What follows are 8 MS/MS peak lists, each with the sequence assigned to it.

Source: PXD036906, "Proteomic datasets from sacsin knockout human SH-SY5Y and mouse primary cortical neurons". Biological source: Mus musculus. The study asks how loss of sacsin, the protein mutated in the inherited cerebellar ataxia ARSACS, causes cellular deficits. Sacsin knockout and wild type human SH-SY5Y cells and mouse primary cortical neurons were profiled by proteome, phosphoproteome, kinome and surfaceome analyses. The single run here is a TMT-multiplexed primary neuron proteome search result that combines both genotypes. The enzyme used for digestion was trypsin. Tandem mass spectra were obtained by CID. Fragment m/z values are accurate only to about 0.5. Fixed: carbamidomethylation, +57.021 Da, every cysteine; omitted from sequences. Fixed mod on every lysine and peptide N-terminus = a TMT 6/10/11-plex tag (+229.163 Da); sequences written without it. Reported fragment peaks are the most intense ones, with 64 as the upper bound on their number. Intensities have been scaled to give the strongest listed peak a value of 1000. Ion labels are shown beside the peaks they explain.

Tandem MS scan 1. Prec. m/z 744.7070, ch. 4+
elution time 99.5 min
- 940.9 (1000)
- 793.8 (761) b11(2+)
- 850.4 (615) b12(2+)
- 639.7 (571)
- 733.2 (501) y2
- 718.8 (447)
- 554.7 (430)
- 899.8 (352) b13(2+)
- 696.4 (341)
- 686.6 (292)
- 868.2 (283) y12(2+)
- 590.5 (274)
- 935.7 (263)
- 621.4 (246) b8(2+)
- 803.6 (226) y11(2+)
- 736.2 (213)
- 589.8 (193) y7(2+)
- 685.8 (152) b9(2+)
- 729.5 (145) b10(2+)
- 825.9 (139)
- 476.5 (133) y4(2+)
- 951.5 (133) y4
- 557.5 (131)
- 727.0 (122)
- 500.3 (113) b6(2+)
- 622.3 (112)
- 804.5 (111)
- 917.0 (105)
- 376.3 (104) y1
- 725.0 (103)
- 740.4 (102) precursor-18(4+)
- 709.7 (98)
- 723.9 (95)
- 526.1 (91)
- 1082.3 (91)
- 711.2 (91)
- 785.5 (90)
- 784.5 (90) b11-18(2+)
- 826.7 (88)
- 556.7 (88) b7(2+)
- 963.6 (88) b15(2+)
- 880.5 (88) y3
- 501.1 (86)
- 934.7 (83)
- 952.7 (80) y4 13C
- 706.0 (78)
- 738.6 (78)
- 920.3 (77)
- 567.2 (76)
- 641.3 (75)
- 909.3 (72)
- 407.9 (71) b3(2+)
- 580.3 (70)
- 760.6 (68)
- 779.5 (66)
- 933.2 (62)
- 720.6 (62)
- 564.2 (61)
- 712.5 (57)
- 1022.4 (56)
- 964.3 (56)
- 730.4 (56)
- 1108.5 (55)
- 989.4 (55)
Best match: KVQGGALEESQLVAGVAFKK
ID confidence: confident, 99%
Bonds covered: 14 of 19
From protein: T-complex protein 1 subunit eta (Cct7, P80313)

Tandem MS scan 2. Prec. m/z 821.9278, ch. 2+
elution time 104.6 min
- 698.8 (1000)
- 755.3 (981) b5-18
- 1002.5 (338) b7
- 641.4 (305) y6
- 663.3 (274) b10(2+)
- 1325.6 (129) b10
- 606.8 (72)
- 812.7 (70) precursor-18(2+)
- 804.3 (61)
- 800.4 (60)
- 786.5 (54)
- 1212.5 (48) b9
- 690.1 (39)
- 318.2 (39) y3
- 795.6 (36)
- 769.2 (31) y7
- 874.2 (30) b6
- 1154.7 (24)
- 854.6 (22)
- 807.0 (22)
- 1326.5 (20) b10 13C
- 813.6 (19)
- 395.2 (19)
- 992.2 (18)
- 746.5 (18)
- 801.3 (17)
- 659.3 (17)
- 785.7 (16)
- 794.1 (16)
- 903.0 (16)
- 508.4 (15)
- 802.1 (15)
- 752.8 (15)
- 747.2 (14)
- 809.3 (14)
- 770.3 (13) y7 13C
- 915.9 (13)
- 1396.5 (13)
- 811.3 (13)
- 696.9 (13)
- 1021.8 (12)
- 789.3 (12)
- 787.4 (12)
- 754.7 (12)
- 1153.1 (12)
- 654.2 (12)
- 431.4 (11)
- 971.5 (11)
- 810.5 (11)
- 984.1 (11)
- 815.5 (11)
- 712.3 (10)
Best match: GENENTQPLLALD
ID confidence: confident, 99%
Bonds covered: 4 of 12
From protein: Clavesin-1 (Clvs1, Q9D4C9)

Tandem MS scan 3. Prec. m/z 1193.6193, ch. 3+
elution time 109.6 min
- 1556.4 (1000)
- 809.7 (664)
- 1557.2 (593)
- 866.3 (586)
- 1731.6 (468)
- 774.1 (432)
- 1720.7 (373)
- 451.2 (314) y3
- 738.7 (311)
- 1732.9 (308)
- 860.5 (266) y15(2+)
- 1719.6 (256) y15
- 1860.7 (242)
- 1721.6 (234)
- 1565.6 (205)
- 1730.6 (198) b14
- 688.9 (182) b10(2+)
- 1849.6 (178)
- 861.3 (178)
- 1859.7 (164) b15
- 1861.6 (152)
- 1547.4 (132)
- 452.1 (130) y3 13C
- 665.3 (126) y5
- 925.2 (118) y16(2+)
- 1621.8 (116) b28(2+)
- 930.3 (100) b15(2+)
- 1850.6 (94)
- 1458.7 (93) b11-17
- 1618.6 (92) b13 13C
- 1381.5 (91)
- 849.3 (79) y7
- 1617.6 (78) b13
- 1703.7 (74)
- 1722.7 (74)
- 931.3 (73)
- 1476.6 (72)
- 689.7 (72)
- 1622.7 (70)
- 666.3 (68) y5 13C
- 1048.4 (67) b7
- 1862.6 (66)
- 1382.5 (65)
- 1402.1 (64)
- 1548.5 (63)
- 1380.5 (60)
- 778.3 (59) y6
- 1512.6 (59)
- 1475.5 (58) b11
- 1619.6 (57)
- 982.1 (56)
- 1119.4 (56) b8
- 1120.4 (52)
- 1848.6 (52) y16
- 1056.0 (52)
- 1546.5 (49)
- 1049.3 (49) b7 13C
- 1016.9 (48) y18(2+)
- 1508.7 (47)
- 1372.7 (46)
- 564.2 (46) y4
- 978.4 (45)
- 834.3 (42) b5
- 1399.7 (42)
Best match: QEEAFTLAQEVAALEPTDDNSLQALTILYR
ID confidence: fairly confident, 90%
Bonds covered: 15 of 29
From protein: N-alpha-acetyltransferase 25, NatB auxiliary subunit (Naa25, Q8BWZ3)

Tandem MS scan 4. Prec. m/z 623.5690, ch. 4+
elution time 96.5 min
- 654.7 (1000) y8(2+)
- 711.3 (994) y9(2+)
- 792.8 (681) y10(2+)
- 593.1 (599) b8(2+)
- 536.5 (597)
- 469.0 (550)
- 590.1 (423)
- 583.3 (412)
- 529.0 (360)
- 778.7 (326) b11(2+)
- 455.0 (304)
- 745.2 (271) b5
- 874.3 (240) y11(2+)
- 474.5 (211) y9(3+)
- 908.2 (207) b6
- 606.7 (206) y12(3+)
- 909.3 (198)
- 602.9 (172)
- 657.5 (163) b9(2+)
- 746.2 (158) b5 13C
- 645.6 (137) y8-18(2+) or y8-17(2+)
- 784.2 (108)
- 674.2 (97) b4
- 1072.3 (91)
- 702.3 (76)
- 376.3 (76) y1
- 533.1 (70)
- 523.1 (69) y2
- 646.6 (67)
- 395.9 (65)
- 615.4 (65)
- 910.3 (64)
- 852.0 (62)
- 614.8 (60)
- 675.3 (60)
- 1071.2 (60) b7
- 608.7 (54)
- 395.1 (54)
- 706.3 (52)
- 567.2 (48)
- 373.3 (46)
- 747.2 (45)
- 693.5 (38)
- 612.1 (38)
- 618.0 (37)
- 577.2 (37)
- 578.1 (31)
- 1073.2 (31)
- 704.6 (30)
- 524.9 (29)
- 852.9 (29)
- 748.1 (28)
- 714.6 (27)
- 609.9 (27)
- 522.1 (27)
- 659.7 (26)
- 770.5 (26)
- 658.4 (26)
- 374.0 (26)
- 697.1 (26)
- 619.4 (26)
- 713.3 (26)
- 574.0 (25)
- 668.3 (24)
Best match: DESLAYYIENQFHEFK
ID confidence: confident, 99%
Bonds covered: 9 of 15
From protein: Transferrin receptor protein 1 (Tfrc, Q62351)

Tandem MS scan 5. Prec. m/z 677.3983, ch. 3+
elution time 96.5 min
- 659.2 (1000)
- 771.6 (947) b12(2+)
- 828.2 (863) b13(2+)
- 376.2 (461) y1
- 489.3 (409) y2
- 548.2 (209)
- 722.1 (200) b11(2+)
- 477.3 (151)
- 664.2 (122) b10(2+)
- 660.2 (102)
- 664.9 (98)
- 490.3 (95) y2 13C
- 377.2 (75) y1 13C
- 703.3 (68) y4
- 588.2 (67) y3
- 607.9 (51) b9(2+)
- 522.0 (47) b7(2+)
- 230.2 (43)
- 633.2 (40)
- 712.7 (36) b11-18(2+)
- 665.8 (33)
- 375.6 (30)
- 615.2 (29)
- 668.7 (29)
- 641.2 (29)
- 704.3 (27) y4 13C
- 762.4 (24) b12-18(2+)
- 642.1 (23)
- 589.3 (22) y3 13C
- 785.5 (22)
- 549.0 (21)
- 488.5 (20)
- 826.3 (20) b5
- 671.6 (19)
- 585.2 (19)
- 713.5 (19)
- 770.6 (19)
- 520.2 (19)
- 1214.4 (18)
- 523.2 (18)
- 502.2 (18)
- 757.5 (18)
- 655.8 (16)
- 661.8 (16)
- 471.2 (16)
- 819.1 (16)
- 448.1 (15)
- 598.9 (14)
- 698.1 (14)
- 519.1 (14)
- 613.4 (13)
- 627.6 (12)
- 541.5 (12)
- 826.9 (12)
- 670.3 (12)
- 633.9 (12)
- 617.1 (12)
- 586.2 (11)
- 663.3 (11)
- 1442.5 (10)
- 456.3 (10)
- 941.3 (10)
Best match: ILELQDTGDLDVLK
ID confidence: fairly confident, 90%
Bonds covered: 7 of 13
From protein: Glutamate receptor ionotropic, delta-1 (Grid1, Q61627)

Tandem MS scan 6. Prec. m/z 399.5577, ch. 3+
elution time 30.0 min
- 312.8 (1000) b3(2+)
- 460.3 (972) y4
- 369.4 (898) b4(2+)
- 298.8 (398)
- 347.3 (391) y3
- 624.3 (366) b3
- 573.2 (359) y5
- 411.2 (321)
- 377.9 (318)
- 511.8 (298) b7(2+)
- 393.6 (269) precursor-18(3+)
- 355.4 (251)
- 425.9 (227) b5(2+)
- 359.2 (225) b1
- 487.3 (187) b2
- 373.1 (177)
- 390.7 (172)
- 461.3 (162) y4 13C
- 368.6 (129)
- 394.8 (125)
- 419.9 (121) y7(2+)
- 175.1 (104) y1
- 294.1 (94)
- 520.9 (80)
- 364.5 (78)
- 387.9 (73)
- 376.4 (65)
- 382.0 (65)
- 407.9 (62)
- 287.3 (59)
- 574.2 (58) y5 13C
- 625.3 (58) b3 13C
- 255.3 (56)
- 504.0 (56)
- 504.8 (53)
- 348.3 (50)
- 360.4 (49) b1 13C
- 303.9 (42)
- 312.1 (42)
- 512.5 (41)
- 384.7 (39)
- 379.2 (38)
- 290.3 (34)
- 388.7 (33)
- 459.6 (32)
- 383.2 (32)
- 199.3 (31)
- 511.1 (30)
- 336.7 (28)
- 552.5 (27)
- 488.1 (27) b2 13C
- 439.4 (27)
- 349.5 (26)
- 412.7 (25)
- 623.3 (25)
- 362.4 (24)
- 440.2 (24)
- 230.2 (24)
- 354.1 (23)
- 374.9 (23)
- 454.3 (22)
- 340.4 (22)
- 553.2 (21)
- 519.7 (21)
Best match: EQHLLGDR
ID confidence: confident, 99%
Bonds covered: 6 of 7
From protein: Nesprin-1 (Syne1, Q6ZWR6)

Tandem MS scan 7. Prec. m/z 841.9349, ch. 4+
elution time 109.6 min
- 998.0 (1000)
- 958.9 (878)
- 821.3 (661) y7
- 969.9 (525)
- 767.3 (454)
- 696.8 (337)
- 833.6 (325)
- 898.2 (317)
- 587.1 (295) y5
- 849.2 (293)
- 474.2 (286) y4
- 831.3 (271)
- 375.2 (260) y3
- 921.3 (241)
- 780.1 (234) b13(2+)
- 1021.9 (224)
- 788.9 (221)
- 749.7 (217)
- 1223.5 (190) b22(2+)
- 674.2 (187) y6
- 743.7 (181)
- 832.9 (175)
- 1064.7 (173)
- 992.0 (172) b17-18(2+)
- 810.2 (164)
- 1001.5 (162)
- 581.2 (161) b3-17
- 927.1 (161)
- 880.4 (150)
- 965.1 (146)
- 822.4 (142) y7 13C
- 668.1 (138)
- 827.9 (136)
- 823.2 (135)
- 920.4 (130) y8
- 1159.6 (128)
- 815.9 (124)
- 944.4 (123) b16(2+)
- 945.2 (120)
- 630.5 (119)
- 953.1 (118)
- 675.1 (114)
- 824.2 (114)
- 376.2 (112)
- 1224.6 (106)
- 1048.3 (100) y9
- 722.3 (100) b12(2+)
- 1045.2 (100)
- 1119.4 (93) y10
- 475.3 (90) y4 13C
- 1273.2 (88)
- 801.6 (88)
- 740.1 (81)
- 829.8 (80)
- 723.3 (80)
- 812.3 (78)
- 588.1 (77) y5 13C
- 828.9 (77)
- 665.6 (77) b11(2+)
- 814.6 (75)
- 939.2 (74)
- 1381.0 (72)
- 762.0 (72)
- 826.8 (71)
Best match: RDPLASTSSDALDSLQNSGTAQVFSLVAER
ID confidence: confident, 99%
Bonds covered: 12 of 29
From protein: E3 ubiquitin-protein ligase UBR3 (Ubr3, Q5U430)

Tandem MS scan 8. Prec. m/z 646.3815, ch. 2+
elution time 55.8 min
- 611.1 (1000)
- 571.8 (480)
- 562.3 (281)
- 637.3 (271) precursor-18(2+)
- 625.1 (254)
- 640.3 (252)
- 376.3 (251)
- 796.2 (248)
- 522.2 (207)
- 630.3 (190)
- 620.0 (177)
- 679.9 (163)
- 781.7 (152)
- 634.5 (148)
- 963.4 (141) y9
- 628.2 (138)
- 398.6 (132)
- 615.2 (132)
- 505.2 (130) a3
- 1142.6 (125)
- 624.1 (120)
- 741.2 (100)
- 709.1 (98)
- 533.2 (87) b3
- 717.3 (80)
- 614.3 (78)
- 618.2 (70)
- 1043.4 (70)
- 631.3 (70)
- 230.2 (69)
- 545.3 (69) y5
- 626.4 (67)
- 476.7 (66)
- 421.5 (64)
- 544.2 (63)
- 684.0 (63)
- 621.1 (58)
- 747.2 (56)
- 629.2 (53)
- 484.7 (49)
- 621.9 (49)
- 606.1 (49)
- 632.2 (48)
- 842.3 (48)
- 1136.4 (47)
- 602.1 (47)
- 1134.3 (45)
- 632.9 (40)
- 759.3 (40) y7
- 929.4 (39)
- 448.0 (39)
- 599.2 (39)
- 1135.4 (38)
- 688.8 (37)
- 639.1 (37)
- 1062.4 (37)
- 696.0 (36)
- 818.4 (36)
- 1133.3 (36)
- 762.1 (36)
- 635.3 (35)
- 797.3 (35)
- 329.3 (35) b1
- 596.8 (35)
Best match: VGFITPVSSR
ID confidence: fairly confident, 90%
Bonds covered: 3 of 9
From protein: Guanine nucleotide exchange factor subunit RIC1 (Ric1, Q69ZJ7)